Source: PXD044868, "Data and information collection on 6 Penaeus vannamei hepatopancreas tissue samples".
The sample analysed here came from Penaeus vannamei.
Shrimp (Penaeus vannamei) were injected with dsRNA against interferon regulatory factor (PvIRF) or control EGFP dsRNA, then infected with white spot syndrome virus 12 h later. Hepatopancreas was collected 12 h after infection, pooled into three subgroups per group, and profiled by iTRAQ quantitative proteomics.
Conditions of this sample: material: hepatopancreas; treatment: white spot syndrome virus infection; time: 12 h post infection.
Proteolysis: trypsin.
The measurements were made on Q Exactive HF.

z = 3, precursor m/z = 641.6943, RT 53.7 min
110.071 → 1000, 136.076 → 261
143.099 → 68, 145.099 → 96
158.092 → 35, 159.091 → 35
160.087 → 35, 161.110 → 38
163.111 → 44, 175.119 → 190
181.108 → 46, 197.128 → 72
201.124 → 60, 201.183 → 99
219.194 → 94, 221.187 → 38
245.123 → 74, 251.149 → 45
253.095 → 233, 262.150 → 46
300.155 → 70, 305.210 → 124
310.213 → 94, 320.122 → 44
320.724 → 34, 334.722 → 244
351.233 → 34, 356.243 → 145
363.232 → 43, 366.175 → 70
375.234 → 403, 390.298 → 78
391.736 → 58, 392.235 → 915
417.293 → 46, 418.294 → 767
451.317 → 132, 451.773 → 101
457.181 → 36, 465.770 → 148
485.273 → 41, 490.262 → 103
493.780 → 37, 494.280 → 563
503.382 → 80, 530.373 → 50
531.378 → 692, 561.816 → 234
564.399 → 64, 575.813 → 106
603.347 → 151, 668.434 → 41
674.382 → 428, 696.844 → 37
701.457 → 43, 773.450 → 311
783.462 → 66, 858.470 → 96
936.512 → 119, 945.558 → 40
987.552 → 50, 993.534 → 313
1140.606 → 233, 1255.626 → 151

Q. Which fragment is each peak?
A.
ion	m/z
y1	175.12
y2	262.15
y3	375.23
y4	490.26
y5	603.35
y6	674.38
y7	773.45
y8	936.51
y9	993.53
y10	1140.61
y11	1255.63
y12²⁺	696.84
b1	418.29
b2	531.38
b3	668.43
b3²⁺	334.72
b4	783.46
b4²⁺	392.24
b5²⁺	465.77
b6	987.55
b6²⁺	494.28
b7²⁺	575.81
y1-NH3	158.09
y2-NH3	245.12
b6-H2O²⁺	485.27
a1	390.30
a2	503.38
int(IS)	201.12
int(IH)	251.15
int(HD)	253.10
int(ALD)	300.16
int(DFG)	320.12
int(IHD)	366.18
int(HDFG)	457.18
Imm-H	110.07
Imm-Y	136.08
cleaved tag	305.21

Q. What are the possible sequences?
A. (+304.21)-LIHDFGYVALDISR
Match confidence: 0.99

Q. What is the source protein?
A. I-connectin (C7M84_016129, A0A3R7NSY1), residues 1421 to 1434; it is shared, with other genes numbering 1.

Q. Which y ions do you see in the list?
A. y1, y2, y3, y4, y5, y6, y7, y8, y9, y10, y11 and y12.

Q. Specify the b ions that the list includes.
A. b1, b2, b3, b4, b5, b6 and b7.

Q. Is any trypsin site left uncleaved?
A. No missed cleavages.